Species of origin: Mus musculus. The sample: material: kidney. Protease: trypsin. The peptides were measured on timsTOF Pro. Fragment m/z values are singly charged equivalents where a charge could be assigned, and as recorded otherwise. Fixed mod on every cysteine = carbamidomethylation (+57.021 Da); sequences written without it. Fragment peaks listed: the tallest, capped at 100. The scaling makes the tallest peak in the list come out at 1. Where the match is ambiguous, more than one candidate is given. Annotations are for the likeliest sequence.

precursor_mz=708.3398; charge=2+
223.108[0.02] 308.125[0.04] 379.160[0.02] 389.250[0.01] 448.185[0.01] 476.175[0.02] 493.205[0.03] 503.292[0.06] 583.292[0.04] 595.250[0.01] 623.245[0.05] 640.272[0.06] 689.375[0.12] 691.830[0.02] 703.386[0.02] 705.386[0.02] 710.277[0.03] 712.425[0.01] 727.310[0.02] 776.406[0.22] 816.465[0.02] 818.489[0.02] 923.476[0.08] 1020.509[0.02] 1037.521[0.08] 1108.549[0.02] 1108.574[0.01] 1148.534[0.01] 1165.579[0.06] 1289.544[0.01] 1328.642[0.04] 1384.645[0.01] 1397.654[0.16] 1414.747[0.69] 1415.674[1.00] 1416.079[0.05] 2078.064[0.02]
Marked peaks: 389.250 y2 +K[hydroxyisobutyryl]R, 503.292 y3 +N, 689.375 y4 +W, 776.406 y5 +S, 923.476 y6 +F, 1037.521 y7 +N, 1108.549 y8 +A, 1165.579 y9 +G, 583.292 y9^2, 1328.642 y10 +Y, 308.125 b3 +SYG, 379.160 b4 +A, 493.205 b5 +N, 640.272 b6 +F, 727.310 b7 +S, 476.175 b5-NH3, 623.245 b6-NH3, 710.277 b7-NH3, 223.108 a2, 1415.674 precursor
Peptide: SYGANFSWNK[hydroxyisobutyryl]R, 90%
Modifications: hydroxyisobutyrylation on K10
Molecular formula: C64H90N18O19
Calculated mass: 1414.6630 Da
Share of listed intensity explained: 65%
Backbone bonds with an ion: 9 of 10
Protein: NADH dehydrogenase [ubiquinone] iron-sulfur protein 4, mitochondrial (Ndufs4, Q9CXZ1)
Position in protein: 159-169
Residues the ladder does not order: K10-R11